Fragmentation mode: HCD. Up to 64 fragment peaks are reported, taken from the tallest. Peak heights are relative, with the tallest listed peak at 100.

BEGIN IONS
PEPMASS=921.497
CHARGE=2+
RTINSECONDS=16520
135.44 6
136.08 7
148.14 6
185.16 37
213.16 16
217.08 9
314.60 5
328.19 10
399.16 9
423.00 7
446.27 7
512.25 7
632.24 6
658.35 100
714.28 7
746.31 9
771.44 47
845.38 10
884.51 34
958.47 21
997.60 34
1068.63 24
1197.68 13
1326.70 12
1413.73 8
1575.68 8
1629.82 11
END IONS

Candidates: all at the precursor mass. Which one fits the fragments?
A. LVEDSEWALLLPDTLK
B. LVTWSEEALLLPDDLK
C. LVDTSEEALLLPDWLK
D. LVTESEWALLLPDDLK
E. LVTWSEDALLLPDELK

Option C, LVDTSEEALLLPDWLK. Counting the matched b and y ions gives 2 for A, 3 for B, 13 for C, 3 for D and 2 for E.

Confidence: secure
What each peak is:
| m/z | ion |
|---|---|
| 446.27 | y(3) |
| 658.35 | y(5) |
| 771.44 | y(6) |
| 884.51 | y(7) |
| 997.60 | y(8) |
| 1068.63 | y(9) |
| 1197.68 | y(10) |
| 1326.70 | y(11) |
| 1413.73 | y(12) |
| 1629.82 | y(14) |
| 213.16 | b(2) |
| 328.19 | b(3) |
| 845.38 | b(8) |
| 958.47 | b(9) |
| 185.16 | a(2) |
| 217.08 | int DT |
| 399.16 | int PDW |
| 512.25 | int LPDW |